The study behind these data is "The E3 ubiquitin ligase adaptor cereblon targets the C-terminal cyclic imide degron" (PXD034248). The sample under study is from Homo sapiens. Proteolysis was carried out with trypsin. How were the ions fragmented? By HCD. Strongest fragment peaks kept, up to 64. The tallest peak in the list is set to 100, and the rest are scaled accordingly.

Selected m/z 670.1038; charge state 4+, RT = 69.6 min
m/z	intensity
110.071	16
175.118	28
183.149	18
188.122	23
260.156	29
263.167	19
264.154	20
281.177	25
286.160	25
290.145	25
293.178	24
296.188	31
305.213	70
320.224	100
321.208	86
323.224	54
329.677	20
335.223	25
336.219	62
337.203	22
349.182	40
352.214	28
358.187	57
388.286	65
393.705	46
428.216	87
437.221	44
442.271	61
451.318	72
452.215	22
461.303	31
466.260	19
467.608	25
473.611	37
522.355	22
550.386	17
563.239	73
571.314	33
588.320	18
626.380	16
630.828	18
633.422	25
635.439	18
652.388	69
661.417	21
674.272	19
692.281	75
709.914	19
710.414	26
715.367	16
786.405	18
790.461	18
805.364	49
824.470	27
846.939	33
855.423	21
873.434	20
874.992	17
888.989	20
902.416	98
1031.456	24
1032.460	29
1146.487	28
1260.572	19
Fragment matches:
m/z 175.12: y1 +R
m/z 290.15: y2 +D
m/z 563.24: y5 +GSE
m/z 692.28: y6 +E
m/z 805.36: y7 +L
m/z 902.42: y8 +P
m/z 1031.46: y9 +E
m/z 1146.49: y10 +D
m/z 442.27: b1 +[+304.2071]-H
m/z 571.31: b2 +E
m/z 286.16: b2^2+
m/z 329.68: b3^2+ +S
m/z 715.37: b4 +G
m/z 358.19: b4^2+
m/z 786.41: b5 +A
m/z 393.71: b5^2+
m/z 873.43: b6 +S
m/z 437.22: b6^2+
m/z 709.91: b8^2+ +IK[+304.2071]
m/z 473.61: b8^3+
m/z 674.27: y6-H2O
m/z 349.18: b4-H2O^2+
m/z 855.42: b6-H2O
m/z 428.22: b6-H2O^2+
m/z 633.42: internal-SIK[+304.2071]
m/z 661.42: internal-K[+304.2071]ID
m/z 790.46: internal-K[+304.2071]IDE
m/z 110.07: imm. H
m/z 305.21: tag ion
m/z 710.41: b8^2+ isotope
m/z 1032.46: y9 isotope
Interpretation: [+304.2071]-HESGASIK[+304.2071]IDEPLEGSEDR
Match probability: 0.99
Monoisotopic mass: 2676.3852 Da
Error: +0.3 ppm
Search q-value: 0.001
Organism: Homo sapiens
Observed mass: 2676.386 Da